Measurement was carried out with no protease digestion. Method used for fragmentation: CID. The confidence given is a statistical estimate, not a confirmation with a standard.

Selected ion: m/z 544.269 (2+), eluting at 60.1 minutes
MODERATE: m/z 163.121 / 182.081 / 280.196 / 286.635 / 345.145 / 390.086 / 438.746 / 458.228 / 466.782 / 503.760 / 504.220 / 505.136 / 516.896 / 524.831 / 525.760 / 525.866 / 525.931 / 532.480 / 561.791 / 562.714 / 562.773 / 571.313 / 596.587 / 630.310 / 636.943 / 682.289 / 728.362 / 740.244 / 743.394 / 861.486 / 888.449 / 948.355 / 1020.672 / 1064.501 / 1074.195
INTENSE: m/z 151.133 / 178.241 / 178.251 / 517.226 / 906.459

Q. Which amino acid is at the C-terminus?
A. Tyrosine [Y].

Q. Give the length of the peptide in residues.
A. Length: 9 residues.

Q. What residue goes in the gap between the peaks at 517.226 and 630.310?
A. A residue mass of 113.084, that of leucine or isoleucine (L/I), matches the observed gap of 113.084.

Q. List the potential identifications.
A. SVDSQILYY (99%)

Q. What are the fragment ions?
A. 182.081 (y1); 345.145 (y2); 458.228 (y3); 517.226 (b5); 571.313 (y4); 630.310 (b6); 743.394 (b7); 888.449 (b8-H2O); 906.459 (b8)

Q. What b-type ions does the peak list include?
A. b5, b6, b7 and b8.

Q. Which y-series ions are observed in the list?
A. y1, y2, y3 and y4.

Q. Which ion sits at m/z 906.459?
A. You are looking at b8 at m/z 906.459, which corresponds to the first 8 residues (SVDSQILY), charge 1+.

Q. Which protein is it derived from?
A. GPI-anchor transamidase component PIGS (PIGS, Q96S52), residues 269 to 277.